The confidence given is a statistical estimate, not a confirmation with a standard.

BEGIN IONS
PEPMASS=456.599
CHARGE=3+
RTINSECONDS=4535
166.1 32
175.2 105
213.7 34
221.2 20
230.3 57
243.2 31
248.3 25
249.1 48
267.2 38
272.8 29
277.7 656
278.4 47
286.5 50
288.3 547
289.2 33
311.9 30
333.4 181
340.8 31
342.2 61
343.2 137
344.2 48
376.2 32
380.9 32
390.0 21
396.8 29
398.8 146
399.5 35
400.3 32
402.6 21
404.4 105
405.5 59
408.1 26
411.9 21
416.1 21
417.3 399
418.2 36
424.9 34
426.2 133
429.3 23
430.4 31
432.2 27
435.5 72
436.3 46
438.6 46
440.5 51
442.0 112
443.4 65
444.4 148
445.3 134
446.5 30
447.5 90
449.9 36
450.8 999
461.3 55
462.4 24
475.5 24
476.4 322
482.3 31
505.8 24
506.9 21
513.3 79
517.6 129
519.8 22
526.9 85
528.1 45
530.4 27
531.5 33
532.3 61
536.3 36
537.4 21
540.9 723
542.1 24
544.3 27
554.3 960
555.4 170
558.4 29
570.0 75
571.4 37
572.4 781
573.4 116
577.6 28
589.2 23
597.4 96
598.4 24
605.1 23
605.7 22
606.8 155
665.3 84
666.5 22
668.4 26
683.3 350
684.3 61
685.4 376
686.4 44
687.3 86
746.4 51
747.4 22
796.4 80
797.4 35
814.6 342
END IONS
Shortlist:
  (tmt)-ITQLEHEIR (secure)
Elemental formula: C57[13C]4H103N16[15N]O18
Theoretical neutral mass: 1366.7772 Da
Matched intensity: 69%
Backbone bonds with an ion: 7 of 8
Taxon: Paratrimastix pyriformis
Fragment annotation: p-H2O^3 at 450.8, y4 at 554.3, b3 at 572.4, b7^2 at 540.9, y4^2 at 277.7, y2 at 288.3, y3 at 417.3, b4 at 685.4, y5 at 683.3, b5 at 814.6, b6^2 at 476.4, y5-H2O^2 at 333.4, b2 at 444.4, y6^2 or b5-H2O^2 at 398.8, b1 or b4^2 at 343.2, b3 13C at 573.4, y1 at 175.2, b8^2 at 597.4, y5-H2O at 665.3, y6 at 796.4, y5 13C at 684.3, b4 13C at 686.4, y3 13C at 418.2, y6 13C at 797.4

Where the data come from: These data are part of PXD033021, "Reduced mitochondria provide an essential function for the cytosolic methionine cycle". The sample was obtained from Paratrimastix pyriformis. The digestion used trypsin. Spectra were recorded on Orbitrap Fusion using CID fragmentation. Fragment m/z values are accurate only to about 0.5.